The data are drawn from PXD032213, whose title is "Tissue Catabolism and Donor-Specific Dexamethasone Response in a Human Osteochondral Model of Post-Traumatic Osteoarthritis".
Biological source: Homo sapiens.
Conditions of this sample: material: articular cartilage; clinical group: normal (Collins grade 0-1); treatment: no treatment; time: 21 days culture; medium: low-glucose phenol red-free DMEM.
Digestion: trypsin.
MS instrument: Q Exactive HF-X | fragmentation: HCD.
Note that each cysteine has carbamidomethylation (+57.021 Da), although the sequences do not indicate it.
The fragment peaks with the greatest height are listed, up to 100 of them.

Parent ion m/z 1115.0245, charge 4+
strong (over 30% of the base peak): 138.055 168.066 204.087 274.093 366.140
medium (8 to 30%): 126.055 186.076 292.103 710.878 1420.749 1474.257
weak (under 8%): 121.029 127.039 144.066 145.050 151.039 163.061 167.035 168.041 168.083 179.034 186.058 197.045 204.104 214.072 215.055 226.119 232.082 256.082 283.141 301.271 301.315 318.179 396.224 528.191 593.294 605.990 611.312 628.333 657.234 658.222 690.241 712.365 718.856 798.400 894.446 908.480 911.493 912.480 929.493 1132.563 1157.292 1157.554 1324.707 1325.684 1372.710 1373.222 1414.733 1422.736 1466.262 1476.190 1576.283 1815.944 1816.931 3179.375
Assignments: -
Interpretation: no peptide assigned
Precursor neutral mass: 4456.069 Da